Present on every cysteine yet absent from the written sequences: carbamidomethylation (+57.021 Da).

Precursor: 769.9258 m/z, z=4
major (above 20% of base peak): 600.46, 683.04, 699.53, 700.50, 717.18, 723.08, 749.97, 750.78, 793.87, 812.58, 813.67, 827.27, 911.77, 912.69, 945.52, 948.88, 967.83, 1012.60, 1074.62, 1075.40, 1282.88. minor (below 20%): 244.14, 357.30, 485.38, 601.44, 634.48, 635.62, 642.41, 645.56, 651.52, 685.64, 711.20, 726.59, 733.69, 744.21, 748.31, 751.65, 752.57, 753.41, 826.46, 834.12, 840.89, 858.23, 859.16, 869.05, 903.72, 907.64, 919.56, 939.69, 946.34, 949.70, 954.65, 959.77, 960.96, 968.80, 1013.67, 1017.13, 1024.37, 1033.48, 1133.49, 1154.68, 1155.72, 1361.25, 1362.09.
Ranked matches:
1. SQQDLIDQLLKPEVQESLTVLVDQLPK: high
Calculated monoisotopic mass: 3075.6703 Da | Share of listed intensity explained: 41% | Backbone bonds with an ion: 11 of 26 | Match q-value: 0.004 | Source protein: Uncharacterized protein YjlC (yjlC, O34633) | Position in protein: 15-41 | Protein's organism: Bacillus subtilis | Precursor neutral mass: 3075.674 Da | Cleavage: one end was not made by the enzyme | Order not fixed by the main ion series: S1-Q8, P12-L18, P26-K27
Assignments: 244.14 -> y2 | 357.30 -> y3 | 485.38 -> y4 | 600.46 -> y5 | 699.53 -> y6 | 812.58 -> y7 | 911.77 -> y8 | 1012.60 -> y9 | 1075.40 -> y19 2+ | 717.18 -> y19 3+ | 1154.68 -> b10 | 1282.88 -> b11 | 1033.48 -> b18 2+ | 1133.49 -> b20 2+ | 967.83 -> b17-H2O 2+ | 1024.37 -> b18-H2O 2+ | 601.44 -> y5 isotope | 700.50 -> y6 isotope | 813.67 -> y7 isotope | 1155.72 -> b10 isotope

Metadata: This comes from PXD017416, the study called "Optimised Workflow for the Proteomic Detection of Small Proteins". Source species: Bacillus subtilis subsp. subtilis str. 168. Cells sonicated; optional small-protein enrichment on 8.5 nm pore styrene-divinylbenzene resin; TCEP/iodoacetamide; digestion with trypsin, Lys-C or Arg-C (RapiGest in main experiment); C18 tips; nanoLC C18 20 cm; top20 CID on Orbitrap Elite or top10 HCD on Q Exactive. Recorded for this sample: strain: 168 trp+; material: cells (intracellular proteins); extract: Lys-C digest; method: LTQ Orbitrap Elite, CID. The proteins were cleaved with trypsin. Precursor fragmentation: CID. Fragment m/z values are accurate only to about 0.5.